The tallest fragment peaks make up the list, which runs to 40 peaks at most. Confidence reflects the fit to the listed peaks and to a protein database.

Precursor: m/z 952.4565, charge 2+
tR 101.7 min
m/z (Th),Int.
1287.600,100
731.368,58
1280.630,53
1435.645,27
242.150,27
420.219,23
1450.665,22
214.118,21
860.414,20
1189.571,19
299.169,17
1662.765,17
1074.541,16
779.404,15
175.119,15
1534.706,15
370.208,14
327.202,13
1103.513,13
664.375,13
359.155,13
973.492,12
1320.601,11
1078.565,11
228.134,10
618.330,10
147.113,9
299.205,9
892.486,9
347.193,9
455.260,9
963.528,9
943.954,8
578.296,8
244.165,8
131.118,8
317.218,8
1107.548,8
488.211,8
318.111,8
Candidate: LQGAVDMDTLEPVDASSR
Certainty: 99%
Modified residues: none
Chemical formula: C78H130N22O31S
Error: -0.5 ppm
Bond coverage: 12 of 17
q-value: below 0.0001
From protein: BAI1-associated protein 3 (BAIAP3, O94812)
Position in protein: 715-732
Taxon: Homo sapiens
Precursor neutral mass: 1902.898 Da
Fragment annotation: 175.119 (y1), 228.134 (int. GAV), 242.150 (b2), 299.169 (b3), 370.208 (b4), 420.219 (y4), 731.368 (y7), 860.414 (y8), 973.492 (y9), 1074.541 (y10), 1189.571 (y11), 1320.601 (y12), 1435.645 (y13), 1534.706 (y14), 1662.765 (y16)

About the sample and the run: Species in the dataset: Homo sapiens and Mus musculus. The digestion used trypsin. Run on Q Exactive.